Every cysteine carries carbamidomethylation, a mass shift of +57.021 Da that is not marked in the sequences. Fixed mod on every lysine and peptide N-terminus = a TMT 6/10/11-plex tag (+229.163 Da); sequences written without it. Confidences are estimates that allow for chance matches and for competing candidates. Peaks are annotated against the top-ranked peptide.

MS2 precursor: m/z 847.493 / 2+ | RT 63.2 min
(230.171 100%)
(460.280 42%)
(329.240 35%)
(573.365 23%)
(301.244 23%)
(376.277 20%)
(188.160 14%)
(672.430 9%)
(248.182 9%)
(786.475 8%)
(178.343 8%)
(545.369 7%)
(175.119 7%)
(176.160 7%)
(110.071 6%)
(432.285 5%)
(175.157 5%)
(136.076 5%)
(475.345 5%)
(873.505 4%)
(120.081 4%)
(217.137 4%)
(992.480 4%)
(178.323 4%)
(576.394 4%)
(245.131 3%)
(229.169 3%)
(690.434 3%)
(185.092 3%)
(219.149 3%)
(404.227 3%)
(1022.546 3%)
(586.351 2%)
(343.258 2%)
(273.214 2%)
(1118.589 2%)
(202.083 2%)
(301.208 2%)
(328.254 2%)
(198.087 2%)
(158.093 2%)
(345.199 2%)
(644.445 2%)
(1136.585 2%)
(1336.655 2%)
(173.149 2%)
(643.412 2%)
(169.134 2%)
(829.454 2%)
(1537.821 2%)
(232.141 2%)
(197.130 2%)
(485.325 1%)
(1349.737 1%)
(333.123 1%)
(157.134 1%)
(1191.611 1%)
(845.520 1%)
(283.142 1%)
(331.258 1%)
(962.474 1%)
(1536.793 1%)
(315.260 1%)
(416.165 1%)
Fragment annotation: [(376.277, "y1 +K"), (475.345, "y2 +V"), (576.394, "y3 +T"), (690.434, "y4 +N"), (1022.546, "y7 +NSM"), (329.240, "b1 +V"), (460.280, "b2 +M"), (573.365, "b3 +L"), (672.430, "b4 +V"), (786.475, "b5 +N"), (873.505, "b6 +S"), (1118.589, "b8 +MN"), (301.244, "a1"), (432.285, "a2"), (545.369, "a3"), (202.083, "NS internal"), (217.137, "ML-CO internal"), (245.131, "ML internal"), (333.123, "NSM internal"), (230.171, "intact tag")]
Shortlist:
* VMLVNSMNTVK | 99%
Formula: C68[13C]8H134N16[15N]2O20S2 | Calculated mass: 1692.9672 Da | Explained intensity: 69% | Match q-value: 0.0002 | Protein: Vinculin (VCL, P18206) | Protein positions: 189-199 | Species: Homo sapiens | Order taken from the database: none

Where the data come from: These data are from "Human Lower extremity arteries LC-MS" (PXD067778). The biological source of the sample is Homo sapiens. Sample details: material: lower extremity artery. Digestion enzyme: trypsin. How were the spectra acquired? On TripleTOF 5600, using HCD.